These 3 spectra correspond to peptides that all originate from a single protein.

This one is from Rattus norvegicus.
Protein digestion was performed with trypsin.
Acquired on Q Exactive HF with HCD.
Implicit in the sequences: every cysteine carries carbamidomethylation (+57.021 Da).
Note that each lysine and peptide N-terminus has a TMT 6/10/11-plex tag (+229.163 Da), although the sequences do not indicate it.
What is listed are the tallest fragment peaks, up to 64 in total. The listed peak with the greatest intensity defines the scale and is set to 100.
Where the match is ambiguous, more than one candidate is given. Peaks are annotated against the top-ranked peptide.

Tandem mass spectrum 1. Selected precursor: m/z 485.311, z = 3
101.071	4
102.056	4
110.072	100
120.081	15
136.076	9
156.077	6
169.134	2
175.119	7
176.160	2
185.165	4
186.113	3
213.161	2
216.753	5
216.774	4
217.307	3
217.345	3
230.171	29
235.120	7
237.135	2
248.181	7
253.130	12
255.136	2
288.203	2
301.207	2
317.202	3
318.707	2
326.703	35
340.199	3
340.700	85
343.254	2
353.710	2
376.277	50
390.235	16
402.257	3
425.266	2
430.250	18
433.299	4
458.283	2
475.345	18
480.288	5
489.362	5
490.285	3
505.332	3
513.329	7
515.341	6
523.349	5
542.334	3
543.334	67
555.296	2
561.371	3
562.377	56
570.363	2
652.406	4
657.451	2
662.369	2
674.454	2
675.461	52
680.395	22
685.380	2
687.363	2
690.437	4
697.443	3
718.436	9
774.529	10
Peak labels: 110.072 immonium H, 340.700 b4²⁺, 543.334 b3, 562.377 y3, 675.461 y4, 376.277 y1, 230.171 intact tag, 680.395 b4, 475.345 y2, 430.250 b2, 390.235 b5²⁺, 774.529 y5, 515.341 a3, 185.165 internal VL-CO, 102.056 immonium E, 402.257 a2, 301.207 b1, 657.451 y4-H2O, 213.161 internal VL, 237.135 internal HV
Sequences that fit: {"AELHVLSVK": "99%"}

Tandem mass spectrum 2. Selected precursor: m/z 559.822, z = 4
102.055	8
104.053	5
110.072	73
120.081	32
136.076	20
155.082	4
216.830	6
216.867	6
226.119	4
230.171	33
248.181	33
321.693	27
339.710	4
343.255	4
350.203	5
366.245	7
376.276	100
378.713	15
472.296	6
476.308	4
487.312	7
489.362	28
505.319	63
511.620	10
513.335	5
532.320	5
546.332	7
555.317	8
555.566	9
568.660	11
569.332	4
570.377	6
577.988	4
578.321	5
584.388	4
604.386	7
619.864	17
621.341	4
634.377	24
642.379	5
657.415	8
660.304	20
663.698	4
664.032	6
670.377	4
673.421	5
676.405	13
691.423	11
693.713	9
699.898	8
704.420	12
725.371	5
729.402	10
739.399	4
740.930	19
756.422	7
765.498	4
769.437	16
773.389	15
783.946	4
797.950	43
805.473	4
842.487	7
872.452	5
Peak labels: 376.276 y1, 230.171 intact tag, 120.081 immonium F, 489.362 y2, 634.377 b8²⁺, 691.423 y4, 555.566 parent-NH3⁴⁺, 555.317 parent-H2O⁴⁺, 699.898 b9²⁺, 604.386 y3, 366.245 b3²⁺, 104.053 immonium M, 673.421 y4-H2O
Sequences that fit: {"SGKPPINDMFSDLK": "99%"}

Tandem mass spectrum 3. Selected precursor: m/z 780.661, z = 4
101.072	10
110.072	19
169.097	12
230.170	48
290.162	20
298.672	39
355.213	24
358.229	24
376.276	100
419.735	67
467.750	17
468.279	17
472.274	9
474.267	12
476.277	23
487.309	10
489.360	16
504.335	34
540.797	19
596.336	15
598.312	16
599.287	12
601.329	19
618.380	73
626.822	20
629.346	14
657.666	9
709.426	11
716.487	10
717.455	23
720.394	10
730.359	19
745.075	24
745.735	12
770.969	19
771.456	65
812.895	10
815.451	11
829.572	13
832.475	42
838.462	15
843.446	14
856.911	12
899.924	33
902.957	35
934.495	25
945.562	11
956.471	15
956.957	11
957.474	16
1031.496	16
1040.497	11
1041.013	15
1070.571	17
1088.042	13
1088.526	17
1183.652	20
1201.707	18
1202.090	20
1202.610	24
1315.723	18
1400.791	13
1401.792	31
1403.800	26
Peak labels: 376.276 y1, 618.380 y3, 419.735 b5²⁺, 230.170 intact tag, 832.475 y5, 298.672 b3²⁺, 902.957 b14²⁺, 504.335 y2, 934.495 y14²⁺, 355.213 b4²⁺, 476.277 b6²⁺, 717.455 y4, 1202.090 b19²⁺, 626.822 b9²⁺, 290.162 b3-NH3²⁺, 601.329 y8-NH3²⁺, 540.797 b7²⁺, 110.072 immonium H, 1315.723 y9, 468.279 b2, 1031.496 b16²⁺, 598.312 b8²⁺, 838.462 b5, 596.336 b3, 1088.042 b17²⁺, 599.287 internal PCLID, 709.426 b4, 815.451 y5-NH3, 945.562 y6, 101.072 immonium Q, 487.309 y2-NH3
Sequences that fit: {"THQLELEDGLSSHQPCLIDVNQK": "99%"}
Probable co-eluting peptide: QNEELNLLK (2+, m/z 779.97): 472.274 b2, 489.360 y2, 716.487 y4, 730.359 b4, 829.572 y5, 843.446 b5, 1070.571 b7, 1183.652 b8, 1201.707 y8

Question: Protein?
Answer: Utrophin (Utrn, G3V7L1).